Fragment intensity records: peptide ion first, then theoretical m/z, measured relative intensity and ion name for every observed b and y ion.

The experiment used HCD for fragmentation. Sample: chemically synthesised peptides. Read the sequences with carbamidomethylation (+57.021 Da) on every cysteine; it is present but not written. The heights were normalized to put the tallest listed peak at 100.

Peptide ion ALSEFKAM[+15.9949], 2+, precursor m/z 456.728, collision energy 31
166.0532   8 (y1)
185.1284   53 (b2)
237.0903   20 (y2)
272.1605   7 (b3)
365.1853   43 (y3)
512.2537   73 (y4)
641.2963   16 (y5)
676.3665   2 (b6)
728.3284   100 (y6)
841.4124   3 (y7)

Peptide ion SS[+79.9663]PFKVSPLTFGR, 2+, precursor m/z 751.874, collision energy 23
175.1190   7 (y1)
379.2088   7 (y3)
624.8586   100 (y11²⁺)
690.3933   29 (y6)
726.3222   22 (b6)
777.4254   76 (y7)
813.3542   10 (b7)
876.4938   46 (y8)
1004.5887   12 (y9)
1151.6571   16 (y10)

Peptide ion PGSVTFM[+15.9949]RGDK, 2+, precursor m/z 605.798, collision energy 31
147.1128   22 (y1)
155.0815   45 (b2)
242.1135   69 (b3)
262.1397   5 (y2)
319.1612   5 (y3)
341.1819   25 (b4)
442.2296   10 (b5)
475.2623   4 (y4)
485.2448   11 (y8²⁺)
528.7607   29 (y9²⁺)
532.7451   52 (b10²⁺)
557.2715   45 (y10²⁺)
622.2977   15 (y5)
769.3661   42 (y6)
870.4138   100 (y7)
969.4822   17 (y8)
1056.5143   20 (y9)
1064.4829   15 (b10)
1113.5358   48 (y10)

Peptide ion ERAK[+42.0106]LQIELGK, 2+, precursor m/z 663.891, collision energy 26
147.1128   24 (y1)
204.1343   82 (y2)
286.1510   4 (b2)
317.2183   80 (y3)
384.7218   17 (b6²⁺)
441.2638   19 (b7²⁺)
446.2609   26 (y4)
505.7851   29 (b8²⁺)
527.2936   6 (b4)
559.3450   13 (y5)
562.3271   5 (b9²⁺)
590.8379   2 (b10²⁺)
599.3693   55 (y10²⁺)
640.3777   13 (b5)
687.4036   7 (y6)
768.4363   29 (b6)
800.4876   6 (y7)
881.5203   34 (b7)
1010.5629   100 (b8)
1041.6302   6 (y9)
1123.6470   65 (b9)
1180.6685   33 (b10)

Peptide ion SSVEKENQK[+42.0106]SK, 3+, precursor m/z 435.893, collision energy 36
147.1128   49 (y1)
175.0713   41 (b2)
234.1448   53 (y2)
404.2504   59 (y3)
452.2484   54 (y7²⁺)
516.7697   22 (y8²⁺)
532.3090   21 (y4)
566.3038   14 (y9²⁺)
609.8199   6 (y10²⁺)
646.3519   56 (y5)
775.3945   100 (y6)
903.4894   49 (y7)
1032.5320   18 (y8)

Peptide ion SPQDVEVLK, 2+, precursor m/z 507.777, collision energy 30
147.1128   39 (y1)
185.0921   22 (b2)
260.1969   24 (y2)
359.2653   10 (y3)
428.1776   5 (b4)
464.2609   100 (y8²⁺)
488.3079   11 (y4)
587.3763   10 (y5)
656.2886   11 (b6)
702.4033   35 (y6)
755.3570   7 (b7)
830.4618   39 (y7)
927.5146   4 (y8)

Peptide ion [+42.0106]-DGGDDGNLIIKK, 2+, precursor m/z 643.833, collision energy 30
147.1128   46 (y1)
215.0663   71 (b2)
272.0877   29 (b3)
275.2078   81 (y2)
387.1147   15 (b4)
388.2918   65 (y3)
393.2658   14 (y7²⁺)
450.7793   31 (y8²⁺)
501.3759   31 (y4)
502.1416   11 (b5)
508.2928   21 (y9²⁺)
536.8035   34 (y10²⁺)
559.1631   6 (b6)
565.3142   100 (y11²⁺)
614.4600   17 (y5)
673.2060   14 (b7)
728.5029   9 (y6)
785.5244   51 (y7)
786.2900   67 (b8)
899.3741   6 (b9)
900.5513   39 (y8)
1015.5782   22 (y9)
1072.5997   20 (y10)
1129.6212   11 (y11)